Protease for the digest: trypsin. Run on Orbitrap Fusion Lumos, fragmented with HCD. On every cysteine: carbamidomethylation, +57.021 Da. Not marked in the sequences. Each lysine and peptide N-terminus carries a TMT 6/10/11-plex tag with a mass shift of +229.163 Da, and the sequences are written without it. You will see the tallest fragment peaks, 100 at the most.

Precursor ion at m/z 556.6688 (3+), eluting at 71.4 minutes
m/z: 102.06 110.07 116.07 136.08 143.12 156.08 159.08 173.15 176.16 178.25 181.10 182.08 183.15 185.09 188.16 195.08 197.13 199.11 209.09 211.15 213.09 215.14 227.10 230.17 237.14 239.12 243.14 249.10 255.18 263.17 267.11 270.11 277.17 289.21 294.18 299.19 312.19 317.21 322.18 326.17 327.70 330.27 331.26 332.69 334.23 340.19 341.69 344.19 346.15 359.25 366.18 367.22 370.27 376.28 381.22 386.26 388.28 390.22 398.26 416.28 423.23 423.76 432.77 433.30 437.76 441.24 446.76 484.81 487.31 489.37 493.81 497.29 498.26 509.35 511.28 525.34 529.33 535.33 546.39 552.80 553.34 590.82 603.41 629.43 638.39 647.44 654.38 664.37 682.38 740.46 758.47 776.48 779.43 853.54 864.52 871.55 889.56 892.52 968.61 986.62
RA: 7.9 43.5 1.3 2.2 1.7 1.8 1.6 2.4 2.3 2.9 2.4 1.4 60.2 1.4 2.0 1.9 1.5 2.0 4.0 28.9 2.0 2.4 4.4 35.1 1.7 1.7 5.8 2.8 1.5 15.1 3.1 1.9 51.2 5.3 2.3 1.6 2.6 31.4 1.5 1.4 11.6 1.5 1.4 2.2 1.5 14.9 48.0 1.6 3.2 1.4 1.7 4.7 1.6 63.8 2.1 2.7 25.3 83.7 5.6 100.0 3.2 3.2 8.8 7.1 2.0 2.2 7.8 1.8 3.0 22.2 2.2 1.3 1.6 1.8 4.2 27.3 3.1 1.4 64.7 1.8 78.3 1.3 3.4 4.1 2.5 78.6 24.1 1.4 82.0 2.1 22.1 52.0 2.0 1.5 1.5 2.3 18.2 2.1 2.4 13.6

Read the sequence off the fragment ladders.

In neutral form, the 3+ precursor at m/z 556.6688 has a mass of 1666.985 Da.

Beginning at water plus a proton (19.018), read the y ions from the C-terminus:
y1 376.28: +357.26 = K(+229.16)
y2 489.37: +113.09 = L/I
y3 546.39: +57.02 = G
y4 647.44: +101.05 = T
y5 776.48: +129.04 = a mass that would fit E
y6 889.56: +113.08 = L/I
y7 986.62: +97.06 = P
Between the last y ion and the whole peptide (MH+): 681.37 = residues left unassigned

The b ladder begins at 1.007 (a proton) and is read from the N-terminus:
b1 317.21: +316.20 = S with the terminal +229.16
b2 416.28: +99.07 = V
b3 553.34: +137.06 = H
b4 682.38: +129.04 = E
b5 779.43: +97.05 = P
b6 892.52: +113.09 = L/I

Putting the steps together: SVHEPL(129.04 Da)TGLK. This is not a full sequence. Leu and Ile weigh the same, so both are written L.

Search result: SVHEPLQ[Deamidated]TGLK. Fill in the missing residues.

Q[Deamidated] weighs 129.043, for the gap of 129.04.
The peptide's calculated mass is 1666.966 Da.

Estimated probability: 0.99
Fragment matches:
* 102.06 = Imm-E
* 110.07 = Imm-H
* 159.08 = TG internal
* 183.15 = PL-CO internal
* 199.11 = EP-CO internal
* 209.09 = EP-H2O internal
* 211.15 = PL internal
* 215.14 = LQ[Deamidated]-CO internal
* 227.10 = EP internal
* 230.17 = whole tag
* 237.14 = VH internal
* 239.12 = HE-CO internal
* 243.14 = LQ[Deamidated] internal
* 249.10 = HE-H2O internal
* 267.11 = HE internal
* 277.17 = b3++
* 289.21 = a1
* 317.21 = b1
* 322.18 = EPL-H2O internal
* 326.17 = LQ[Deamidated]T-H2O internal
* 332.69 = b4-H2O++
* 340.19 = EPL internal
* 341.69 = b4++
* 344.19 = LQ[Deamidated]T internal
* 359.25 = y1-NH3
* 366.18 = VHE internal
* 376.28 = y1
* 381.22 = b5-H2O++
* 388.28 = a2
* 390.22 = b5++
* 398.26 = b2-H2O
* 416.28 = b2
* 437.76 = b6-H2O++
* 441.24 = PLQ[Deamidated]T internal
* 446.76 = b6++
* 484.81 = y7-H2O++
* 489.37 = y2
* 493.81 = y7++
* 498.26 = PLQ[Deamidated]TG internal
* 511.28 = b7++
* 525.34 = a3
* 535.33 = b3-H2O
* 546.39 = y3
* 552.80 = b8-H2O++
* 553.34 = b3
* 629.43 = y4-H2O
* 647.44 = y4
* 654.38 = a4
* 664.37 = b4-H2O
* 682.38 = b4
* 758.47 = y5-H2O
* 776.48 = y5
* 779.43 = b5
* 864.52 = a6
* 871.55 = y6-H2O
* 889.56 = y6
* 892.52 = b6
* 968.61 = y7-H2O
* 986.62 = y7